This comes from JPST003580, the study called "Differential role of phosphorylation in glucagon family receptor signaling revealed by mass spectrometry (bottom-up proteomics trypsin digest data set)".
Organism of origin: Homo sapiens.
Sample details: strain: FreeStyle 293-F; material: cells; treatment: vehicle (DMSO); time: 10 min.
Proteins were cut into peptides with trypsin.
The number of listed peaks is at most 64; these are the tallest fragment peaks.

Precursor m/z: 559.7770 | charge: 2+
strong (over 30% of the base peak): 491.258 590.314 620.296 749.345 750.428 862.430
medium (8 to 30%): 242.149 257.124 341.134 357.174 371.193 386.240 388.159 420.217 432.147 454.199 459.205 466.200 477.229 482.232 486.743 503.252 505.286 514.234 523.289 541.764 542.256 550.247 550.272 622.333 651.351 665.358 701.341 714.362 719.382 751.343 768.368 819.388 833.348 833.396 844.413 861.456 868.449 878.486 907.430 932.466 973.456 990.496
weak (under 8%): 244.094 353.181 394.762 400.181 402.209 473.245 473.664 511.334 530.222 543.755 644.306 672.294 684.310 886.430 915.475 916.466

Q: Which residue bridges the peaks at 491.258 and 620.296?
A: With a residue mass of 129.043, glutamate (E) matches the gap of 129.038.

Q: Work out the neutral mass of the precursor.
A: Taking the proton mass 1.00728 off the m/z and then multiplying by 2 gives 1117.539 Da.

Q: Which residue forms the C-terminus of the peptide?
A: Arginine, written R.

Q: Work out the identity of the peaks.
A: b2 (257.12); b3-NH3 (353.18); internal QLE (371.19); y4-H2O (402.21); y4 (420.22); y5-H2O (473.25); b4-NH3 (482.23); y9-H2O++ (486.74); y5 (491.26); y6 (620.30); y7 (749.35); y8-H2O (844.41); y8 (862.43); y9-NH3 (973.46); y9 (990.50)

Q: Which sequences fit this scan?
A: (+57.02)-AQLEEASSAR
Confidence: 85%
Runners-up: another sequence or form (confidence 15%)

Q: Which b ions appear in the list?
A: b2.

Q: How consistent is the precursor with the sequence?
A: The computed m/z is 559.7755; the error is therefore +2.8 ppm.